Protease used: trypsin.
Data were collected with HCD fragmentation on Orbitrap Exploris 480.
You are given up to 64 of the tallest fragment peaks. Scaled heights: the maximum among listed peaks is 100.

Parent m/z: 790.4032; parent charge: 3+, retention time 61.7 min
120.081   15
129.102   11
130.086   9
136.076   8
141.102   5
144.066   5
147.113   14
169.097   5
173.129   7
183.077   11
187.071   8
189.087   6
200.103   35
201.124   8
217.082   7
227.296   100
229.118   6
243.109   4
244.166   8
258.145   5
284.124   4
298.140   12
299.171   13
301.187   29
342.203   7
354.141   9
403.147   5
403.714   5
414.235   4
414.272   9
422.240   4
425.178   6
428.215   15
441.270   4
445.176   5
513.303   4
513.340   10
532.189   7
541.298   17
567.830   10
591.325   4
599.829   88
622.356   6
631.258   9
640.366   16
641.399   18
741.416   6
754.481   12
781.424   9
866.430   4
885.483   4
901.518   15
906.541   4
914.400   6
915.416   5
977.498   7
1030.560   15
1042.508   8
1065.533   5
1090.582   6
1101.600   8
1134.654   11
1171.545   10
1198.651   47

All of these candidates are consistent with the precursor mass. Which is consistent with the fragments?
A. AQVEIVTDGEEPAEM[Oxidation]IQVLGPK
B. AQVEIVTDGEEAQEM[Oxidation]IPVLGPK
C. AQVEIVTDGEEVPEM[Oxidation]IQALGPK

A
A count of matched b and y ions gives 20 for A, 15 for B and 14 for C.

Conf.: very strong, 99%
What each peak is: y1-H2O = 129.102, y1-NH3 = 130.086, internal PA-CO = 141.102, y1 = 147.113, internal PA = 169.097, internal VT-CO = 173.129, b2-NH3 = 183.077, internal GE = 187.071, internal TD-CO = 189.087, b2 = 200.103, internal VT = 201.124, internal TD = 217.082, internal VE = 229.118, y2 = 244.166, internal EPA = 298.140, b3 = 299.171, y3 = 301.187, internal VEI = 342.203, internal TDGE = 403.147, y4 = 414.272, b4 = 428.215, internal VEIV = 441.270, internal PAEM[Oxidation] = 445.176, a5 = 513.303, y5 = 513.340, b5 = 541.298, y11-CH4SO²⁺ = 567.830, y11²⁺ = 599.829, b6-H2O = 622.356, b6 = 640.366, y6 = 641.399, b7 = 741.416, y7 = 754.481, y8 = 901.518, y9 = 1030.560, b10 = 1042.508, y10 = 1101.600, y11-CH4SO = 1134.654, b11 = 1171.545, y11 = 1198.651